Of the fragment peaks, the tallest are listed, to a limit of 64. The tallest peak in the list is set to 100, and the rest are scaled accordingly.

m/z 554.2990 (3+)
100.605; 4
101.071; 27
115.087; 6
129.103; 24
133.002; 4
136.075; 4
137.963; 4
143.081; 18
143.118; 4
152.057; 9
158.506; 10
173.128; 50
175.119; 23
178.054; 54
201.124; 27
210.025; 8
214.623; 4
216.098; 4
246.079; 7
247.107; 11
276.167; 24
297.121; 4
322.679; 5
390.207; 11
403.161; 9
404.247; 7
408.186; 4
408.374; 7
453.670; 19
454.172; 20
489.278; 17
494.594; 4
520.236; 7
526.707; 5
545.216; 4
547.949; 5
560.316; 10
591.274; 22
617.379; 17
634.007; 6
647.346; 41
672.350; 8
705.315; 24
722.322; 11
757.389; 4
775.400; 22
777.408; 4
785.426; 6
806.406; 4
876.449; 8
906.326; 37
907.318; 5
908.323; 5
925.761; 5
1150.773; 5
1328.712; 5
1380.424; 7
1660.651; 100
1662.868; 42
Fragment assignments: 647.35 = y6 | 101.07 = imm. Q | 175.12 = y1 | 775.40 = y7 | 143.08 = b2 | 489.28 = y4 | 390.21 = y3 | 560.32 = y5 | 876.45 = y8 | 672.35 = b6 | 115.09 = a2 | 785.43 = b7 | 757.39 = y7-H2O
Rank 1: AAQKLC[+57.0215]ITQSAVSQR
Reliability: 0.99
Mods: carbamidomethylation on C6
Elemental formula: C68H121N23O23S
Monoisotopic mass: 1659.8726 Da
Precursor error: +1.5 ppm
Backbone bonds with an ion: 9 of 14
Precursor neutral mass: 1659.875 Da
Order not shown by the fragments: Q3-C6, S13-Q14

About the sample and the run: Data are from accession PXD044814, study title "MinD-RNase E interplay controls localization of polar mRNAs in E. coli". Species sampled: Escherichia coli. The sample: strain: chi1488 (minicell-producing); material: minicells (cell poles); extract: anti-GFP pull-down of MS2-GFP-bound RNA, on-bead tryptic digest. The digestion used trypsin. The instrument was Q Exactive Plus. Multiply charged fragments may be listed at their singly charged m/z, since the data were charge-deconvoluted.